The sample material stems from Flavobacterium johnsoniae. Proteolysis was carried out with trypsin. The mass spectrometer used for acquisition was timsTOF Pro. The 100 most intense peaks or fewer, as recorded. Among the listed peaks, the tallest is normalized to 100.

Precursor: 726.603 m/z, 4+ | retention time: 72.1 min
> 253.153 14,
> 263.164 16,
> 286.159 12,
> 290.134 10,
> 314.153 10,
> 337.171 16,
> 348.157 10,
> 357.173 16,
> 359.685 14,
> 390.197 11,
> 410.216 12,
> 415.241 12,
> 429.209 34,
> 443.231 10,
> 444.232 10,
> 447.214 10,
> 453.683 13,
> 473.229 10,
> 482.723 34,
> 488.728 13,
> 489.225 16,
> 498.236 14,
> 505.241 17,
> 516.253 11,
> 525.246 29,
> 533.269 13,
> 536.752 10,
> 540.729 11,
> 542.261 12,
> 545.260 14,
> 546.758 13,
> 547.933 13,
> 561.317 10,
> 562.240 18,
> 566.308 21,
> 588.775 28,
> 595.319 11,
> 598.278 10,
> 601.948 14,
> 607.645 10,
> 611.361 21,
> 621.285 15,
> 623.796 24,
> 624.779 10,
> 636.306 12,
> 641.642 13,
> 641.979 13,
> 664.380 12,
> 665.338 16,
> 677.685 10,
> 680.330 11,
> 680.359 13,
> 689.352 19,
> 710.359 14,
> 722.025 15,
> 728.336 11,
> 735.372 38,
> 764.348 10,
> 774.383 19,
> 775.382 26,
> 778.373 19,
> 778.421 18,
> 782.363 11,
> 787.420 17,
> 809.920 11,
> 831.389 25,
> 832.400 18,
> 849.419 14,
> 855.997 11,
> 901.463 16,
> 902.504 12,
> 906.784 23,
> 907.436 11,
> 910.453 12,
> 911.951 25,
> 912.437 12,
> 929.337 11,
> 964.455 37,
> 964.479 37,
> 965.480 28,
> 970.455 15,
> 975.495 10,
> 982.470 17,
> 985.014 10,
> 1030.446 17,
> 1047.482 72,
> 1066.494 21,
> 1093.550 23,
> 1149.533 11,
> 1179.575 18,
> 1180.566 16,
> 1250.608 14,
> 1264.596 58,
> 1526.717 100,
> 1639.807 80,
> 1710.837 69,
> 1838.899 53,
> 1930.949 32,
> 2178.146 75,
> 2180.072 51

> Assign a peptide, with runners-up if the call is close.
- ANIGHIENDTQALFEADYYQTFSKK (99%)

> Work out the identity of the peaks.
int. FEA 348.157, b7-NH3^2 359.685, b9^2 482.723, b11-NH3^2 588.775, b12-H2O^2 623.796, b13-H2O^2 680.330, b13^2 689.352, b7 735.372, b8 849.419, y7 901.463, y23^3 906.784, b9 964.455, b10-H2O 1047.482, y19^2 1149.533, y9 1179.575, y10 1250.608, b12 1264.596, y12 1526.717, y13 1639.807, y14 1710.837, y15 1838.899